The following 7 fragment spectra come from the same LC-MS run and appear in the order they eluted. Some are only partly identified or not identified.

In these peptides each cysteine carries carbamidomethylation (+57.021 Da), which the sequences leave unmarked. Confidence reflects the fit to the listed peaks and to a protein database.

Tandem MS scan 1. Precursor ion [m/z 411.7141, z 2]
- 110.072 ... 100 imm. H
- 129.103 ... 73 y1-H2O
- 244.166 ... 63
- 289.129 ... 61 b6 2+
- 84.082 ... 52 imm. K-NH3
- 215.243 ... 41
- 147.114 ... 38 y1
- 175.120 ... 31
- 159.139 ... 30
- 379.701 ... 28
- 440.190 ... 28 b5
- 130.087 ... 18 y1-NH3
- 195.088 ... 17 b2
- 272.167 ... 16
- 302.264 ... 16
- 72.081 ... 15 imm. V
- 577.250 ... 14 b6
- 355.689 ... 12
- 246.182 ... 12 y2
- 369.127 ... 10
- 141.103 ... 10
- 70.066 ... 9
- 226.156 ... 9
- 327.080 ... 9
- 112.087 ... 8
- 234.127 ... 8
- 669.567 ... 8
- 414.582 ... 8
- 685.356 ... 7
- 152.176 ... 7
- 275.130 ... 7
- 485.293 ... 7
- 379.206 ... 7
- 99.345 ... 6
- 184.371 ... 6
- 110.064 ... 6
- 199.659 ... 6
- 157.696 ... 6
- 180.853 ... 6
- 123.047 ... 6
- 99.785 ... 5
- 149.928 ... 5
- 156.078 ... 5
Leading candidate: HGSSAHVK
Chance of being right: 0.85
Calculated monoisotopic mass: 821.4144 Da
Precursor error: -0.9 ppm
Intensity explained: 51%
From protein: Fibronectin type-III domain-containing protein (Esi_0092_0043, D7G8V8)
Observed mass: 821.414 Da

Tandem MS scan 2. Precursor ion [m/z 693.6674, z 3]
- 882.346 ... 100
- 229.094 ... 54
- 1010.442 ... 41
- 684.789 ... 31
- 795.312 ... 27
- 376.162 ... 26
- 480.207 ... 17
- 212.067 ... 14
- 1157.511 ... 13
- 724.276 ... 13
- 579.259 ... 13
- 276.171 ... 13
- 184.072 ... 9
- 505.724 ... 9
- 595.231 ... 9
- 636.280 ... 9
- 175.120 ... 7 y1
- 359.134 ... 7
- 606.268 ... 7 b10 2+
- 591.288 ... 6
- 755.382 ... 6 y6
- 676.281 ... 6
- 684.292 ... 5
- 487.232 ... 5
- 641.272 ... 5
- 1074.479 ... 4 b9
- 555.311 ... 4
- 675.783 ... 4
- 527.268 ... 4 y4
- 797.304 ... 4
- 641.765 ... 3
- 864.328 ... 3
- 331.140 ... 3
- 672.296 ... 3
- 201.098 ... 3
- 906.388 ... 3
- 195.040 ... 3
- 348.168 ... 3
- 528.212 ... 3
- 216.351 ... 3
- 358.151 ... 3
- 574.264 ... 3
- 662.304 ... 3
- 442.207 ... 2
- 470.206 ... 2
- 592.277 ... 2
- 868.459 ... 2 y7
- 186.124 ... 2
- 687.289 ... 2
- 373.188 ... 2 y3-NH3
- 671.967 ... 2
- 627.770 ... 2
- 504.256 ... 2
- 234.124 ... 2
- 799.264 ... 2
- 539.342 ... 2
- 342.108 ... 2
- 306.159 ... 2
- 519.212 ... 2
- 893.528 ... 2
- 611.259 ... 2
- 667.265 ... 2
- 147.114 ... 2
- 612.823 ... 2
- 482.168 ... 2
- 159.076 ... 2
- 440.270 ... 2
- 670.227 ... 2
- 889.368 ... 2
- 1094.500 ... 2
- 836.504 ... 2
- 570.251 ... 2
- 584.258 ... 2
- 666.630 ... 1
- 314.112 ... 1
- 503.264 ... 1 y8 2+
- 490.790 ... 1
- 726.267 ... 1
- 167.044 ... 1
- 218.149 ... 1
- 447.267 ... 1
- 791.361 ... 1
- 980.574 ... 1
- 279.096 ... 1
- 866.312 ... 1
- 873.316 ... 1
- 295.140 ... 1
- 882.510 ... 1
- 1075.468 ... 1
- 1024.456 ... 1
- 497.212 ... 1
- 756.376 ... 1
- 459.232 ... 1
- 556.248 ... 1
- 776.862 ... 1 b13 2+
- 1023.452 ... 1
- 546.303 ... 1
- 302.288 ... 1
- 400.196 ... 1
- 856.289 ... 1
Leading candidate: TEVERDNTEHILDHQSR
Chance of being right: 0.65
Observed mass: 2077.980 Da

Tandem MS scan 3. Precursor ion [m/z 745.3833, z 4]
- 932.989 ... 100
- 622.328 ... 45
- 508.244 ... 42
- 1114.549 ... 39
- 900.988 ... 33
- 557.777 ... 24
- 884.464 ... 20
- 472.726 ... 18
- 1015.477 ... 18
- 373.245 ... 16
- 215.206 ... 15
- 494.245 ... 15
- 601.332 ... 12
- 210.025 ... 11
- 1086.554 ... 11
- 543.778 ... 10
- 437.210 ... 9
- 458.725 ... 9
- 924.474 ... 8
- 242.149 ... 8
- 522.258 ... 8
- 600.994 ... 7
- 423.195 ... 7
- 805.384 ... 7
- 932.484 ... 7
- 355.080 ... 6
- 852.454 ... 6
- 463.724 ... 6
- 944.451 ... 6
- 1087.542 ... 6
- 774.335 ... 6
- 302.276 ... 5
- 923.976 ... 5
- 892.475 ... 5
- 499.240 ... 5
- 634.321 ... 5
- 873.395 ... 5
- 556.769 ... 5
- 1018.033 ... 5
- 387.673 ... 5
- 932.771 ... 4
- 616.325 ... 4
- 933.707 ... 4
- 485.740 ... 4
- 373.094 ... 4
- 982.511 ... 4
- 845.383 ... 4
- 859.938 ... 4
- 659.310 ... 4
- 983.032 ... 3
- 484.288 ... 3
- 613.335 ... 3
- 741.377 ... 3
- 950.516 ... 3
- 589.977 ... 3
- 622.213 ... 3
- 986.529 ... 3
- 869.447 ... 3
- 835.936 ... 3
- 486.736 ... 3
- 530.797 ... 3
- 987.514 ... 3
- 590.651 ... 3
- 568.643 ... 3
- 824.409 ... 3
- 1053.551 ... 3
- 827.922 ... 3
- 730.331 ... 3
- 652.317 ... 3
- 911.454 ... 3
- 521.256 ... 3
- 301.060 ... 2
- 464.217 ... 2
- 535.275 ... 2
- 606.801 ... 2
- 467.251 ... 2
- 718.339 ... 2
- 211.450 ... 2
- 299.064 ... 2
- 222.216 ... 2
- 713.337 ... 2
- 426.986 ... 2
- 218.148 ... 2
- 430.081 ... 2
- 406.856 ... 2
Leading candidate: no peptide assigned
Observed mass: 2977.504 Da

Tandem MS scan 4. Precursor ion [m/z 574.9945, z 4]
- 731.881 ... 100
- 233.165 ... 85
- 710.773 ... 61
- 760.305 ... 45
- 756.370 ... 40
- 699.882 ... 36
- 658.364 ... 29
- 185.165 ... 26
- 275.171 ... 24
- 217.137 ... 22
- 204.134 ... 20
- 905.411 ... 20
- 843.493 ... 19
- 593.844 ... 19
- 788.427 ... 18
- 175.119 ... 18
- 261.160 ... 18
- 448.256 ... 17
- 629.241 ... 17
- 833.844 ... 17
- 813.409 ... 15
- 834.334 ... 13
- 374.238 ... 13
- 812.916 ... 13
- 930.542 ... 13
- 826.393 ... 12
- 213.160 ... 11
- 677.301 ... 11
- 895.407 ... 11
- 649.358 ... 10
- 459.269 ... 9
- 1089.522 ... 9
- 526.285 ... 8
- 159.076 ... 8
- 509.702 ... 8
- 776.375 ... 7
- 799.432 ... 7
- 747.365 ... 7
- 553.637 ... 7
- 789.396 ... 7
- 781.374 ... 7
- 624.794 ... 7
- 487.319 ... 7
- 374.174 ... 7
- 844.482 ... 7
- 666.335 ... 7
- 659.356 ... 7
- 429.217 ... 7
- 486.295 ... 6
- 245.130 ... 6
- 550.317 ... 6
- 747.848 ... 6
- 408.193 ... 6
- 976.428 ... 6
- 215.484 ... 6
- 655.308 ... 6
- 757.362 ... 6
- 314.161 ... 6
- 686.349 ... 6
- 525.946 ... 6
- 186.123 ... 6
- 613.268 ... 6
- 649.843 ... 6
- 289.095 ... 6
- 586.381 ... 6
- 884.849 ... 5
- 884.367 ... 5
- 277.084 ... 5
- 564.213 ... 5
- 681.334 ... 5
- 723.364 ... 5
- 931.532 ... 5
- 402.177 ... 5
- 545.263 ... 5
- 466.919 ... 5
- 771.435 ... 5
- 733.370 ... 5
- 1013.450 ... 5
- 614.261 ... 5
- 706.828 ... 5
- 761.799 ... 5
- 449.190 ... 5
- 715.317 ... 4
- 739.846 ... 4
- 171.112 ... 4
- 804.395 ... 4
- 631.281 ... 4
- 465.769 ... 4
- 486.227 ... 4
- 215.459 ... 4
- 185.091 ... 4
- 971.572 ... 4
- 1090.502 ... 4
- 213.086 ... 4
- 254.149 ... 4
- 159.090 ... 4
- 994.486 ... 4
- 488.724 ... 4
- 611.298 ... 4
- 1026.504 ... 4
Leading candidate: unassigned
Observed mass: 2295.949 Da

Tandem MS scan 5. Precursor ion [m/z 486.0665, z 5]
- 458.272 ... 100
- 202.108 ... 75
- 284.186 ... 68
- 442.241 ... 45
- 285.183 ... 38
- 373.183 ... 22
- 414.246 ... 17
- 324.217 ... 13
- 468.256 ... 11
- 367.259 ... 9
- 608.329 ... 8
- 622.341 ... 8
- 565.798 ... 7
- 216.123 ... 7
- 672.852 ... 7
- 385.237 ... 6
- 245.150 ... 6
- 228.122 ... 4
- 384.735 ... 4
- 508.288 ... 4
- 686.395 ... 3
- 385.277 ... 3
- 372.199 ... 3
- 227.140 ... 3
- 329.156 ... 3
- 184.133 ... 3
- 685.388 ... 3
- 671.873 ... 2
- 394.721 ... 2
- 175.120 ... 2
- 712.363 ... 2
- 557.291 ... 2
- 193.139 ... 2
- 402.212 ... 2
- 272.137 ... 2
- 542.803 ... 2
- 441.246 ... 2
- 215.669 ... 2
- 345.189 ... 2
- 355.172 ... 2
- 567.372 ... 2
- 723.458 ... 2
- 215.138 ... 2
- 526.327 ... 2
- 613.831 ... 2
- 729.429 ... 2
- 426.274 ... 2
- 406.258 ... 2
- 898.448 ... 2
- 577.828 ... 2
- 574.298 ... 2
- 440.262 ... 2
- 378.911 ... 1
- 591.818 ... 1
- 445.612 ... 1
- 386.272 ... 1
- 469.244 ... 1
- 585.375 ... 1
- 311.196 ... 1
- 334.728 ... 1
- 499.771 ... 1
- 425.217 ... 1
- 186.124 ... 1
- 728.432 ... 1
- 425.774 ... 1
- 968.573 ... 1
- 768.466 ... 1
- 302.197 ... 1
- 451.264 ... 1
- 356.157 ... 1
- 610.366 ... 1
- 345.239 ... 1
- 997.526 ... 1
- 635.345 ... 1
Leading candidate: none found
Observed mass: 2425.296 Da

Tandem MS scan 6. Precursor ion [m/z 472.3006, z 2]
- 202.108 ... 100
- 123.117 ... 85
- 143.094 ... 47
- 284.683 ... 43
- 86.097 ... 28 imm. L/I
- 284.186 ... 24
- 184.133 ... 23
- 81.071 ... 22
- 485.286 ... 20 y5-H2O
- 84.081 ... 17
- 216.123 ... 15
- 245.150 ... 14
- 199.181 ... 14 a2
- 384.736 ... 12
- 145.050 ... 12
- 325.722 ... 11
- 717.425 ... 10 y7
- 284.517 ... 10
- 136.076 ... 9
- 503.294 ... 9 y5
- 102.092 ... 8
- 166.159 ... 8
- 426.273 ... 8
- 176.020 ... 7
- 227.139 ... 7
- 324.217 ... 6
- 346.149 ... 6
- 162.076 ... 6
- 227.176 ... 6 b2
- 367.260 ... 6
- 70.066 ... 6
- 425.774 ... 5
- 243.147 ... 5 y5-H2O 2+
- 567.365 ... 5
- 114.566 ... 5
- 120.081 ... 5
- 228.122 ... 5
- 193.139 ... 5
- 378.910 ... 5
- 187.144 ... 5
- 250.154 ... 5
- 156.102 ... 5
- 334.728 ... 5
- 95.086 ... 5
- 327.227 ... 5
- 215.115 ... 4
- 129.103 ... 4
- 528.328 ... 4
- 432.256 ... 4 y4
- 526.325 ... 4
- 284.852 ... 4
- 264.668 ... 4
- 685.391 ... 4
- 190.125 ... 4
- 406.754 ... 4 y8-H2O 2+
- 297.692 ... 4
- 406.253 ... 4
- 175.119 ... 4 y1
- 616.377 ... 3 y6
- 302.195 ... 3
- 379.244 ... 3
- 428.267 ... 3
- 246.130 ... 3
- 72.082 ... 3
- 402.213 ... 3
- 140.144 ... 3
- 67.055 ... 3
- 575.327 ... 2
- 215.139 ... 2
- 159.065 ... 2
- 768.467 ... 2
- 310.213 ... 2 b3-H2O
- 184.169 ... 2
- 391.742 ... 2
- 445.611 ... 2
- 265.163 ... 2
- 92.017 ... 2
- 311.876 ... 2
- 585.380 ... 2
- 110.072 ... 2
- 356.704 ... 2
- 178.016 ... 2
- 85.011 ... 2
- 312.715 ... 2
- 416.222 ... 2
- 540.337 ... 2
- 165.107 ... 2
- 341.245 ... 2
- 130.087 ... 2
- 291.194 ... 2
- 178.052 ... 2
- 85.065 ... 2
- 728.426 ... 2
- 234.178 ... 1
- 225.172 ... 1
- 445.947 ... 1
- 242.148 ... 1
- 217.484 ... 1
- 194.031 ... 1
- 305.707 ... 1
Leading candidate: LLTLAGSLR
Chance of being right: 0.70
Observed mass: 942.587 Da

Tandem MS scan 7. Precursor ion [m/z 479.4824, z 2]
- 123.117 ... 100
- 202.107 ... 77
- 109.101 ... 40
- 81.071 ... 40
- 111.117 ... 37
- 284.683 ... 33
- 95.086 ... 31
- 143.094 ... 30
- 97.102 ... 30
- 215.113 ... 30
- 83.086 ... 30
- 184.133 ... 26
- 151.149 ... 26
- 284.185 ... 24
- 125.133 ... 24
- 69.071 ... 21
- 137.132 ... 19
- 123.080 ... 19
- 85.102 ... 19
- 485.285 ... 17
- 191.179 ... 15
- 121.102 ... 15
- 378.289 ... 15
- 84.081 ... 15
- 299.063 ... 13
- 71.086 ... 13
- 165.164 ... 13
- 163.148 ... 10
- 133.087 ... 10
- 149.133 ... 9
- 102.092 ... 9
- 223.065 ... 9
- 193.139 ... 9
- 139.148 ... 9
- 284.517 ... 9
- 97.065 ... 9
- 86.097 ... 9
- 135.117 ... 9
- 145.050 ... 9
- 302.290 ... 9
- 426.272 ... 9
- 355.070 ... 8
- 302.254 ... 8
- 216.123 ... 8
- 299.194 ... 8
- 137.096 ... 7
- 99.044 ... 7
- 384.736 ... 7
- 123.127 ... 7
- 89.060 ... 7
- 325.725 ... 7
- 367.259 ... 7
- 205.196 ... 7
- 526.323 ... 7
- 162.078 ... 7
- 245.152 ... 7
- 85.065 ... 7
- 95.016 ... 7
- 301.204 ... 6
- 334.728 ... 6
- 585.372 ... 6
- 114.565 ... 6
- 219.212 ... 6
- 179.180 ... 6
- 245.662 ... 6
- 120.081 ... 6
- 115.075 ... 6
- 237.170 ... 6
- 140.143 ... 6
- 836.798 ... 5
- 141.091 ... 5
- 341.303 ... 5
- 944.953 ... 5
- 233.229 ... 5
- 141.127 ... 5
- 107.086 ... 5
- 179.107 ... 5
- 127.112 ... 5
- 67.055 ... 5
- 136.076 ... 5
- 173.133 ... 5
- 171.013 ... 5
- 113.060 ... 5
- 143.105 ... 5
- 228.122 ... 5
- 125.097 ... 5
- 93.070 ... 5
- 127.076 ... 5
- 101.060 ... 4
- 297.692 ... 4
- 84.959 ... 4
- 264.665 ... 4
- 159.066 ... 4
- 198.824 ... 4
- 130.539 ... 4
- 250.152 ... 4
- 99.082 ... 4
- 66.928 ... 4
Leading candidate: unknown
Observed mass: 956.950 Da

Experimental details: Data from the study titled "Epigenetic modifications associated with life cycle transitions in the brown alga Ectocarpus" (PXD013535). Sample origin: Ectocarpus siliculosus. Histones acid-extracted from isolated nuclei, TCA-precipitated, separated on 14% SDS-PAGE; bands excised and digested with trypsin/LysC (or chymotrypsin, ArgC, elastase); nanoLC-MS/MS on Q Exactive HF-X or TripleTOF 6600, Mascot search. Sample conditions: strain: Ec32; material: histones from isolated nuclei; extract: acid-extracted histones, SDS-PAGE gel band, protease digest. Proteolysis was carried out with trypsin. Spectra from Q Exactive HF-X, fragmentation method HCD.